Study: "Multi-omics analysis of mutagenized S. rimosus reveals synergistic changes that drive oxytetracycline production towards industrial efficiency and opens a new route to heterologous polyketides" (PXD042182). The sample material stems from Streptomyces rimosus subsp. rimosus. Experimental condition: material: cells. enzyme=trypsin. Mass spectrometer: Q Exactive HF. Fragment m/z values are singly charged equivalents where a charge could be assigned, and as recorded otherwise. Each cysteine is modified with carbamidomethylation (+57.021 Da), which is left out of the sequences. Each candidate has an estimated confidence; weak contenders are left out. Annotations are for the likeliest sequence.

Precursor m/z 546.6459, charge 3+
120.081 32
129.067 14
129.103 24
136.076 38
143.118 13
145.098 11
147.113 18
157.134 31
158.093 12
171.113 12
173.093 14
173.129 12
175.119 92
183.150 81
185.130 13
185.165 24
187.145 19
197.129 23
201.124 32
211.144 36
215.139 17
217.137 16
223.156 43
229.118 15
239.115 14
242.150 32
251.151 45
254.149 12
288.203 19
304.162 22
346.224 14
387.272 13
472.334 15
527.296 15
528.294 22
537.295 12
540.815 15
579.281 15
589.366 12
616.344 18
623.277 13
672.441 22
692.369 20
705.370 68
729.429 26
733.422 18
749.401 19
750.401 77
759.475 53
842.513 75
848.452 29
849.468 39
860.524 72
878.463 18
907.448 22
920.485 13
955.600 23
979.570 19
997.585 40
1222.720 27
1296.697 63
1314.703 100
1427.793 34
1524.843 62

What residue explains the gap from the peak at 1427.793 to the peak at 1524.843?
The spacing comes out at 97.050. That corresponds to proline (P), residue mass 97.053.

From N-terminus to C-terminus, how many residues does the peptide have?
15 residues.

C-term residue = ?
Arginine [R].

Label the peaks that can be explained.
157.134 int(IA-CO), 158.093 y1-NH3, 173.129 int(IS-CO), 175.119 y1, 183.150 a2, 185.130 int(IA), 201.124 int(IS), 211.144 b2, 239.115 int(TH), 288.203 y2, 540.815 y10-H2O^2, 672.441 y6, 759.475 y7, 842.513 y8-H2O, 860.524 y8, 979.570 y9-H2O, 997.585 y9, 1296.697 y12-H2O, 1314.703 y12, 1427.793 y13, 1524.843 y14

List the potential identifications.
IPISETHTSSIIALR
P(correct): 99%
Runners-up: nothing close